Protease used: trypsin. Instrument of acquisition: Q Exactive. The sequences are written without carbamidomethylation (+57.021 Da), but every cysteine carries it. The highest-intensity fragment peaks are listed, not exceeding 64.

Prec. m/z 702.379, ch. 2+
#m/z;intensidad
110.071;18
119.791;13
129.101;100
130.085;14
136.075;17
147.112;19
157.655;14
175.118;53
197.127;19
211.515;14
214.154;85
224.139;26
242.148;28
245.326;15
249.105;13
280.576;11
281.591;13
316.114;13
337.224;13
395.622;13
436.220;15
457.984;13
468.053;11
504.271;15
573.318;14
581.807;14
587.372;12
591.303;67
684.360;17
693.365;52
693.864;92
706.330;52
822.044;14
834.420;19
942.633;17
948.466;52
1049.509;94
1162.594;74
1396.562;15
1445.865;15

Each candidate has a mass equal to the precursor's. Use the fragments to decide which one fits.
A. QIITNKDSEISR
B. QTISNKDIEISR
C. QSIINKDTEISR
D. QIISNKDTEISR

Best fit: A
Matches (b and y ions) = 10 for A, 2 for B, 2 for C and 6 for D.

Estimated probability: 99%
Marked peaks:
y1	175.118
y4	504.271
y5	591.303
y6	706.330
y7	834.420
y8	948.466
y9	1049.509
y10	1162.594
y10^2	581.807
b2	242.148
b2-18	224.139
b3-18	337.224
a2	214.154
precursor-18^2	693.365
precursor-17^2	693.864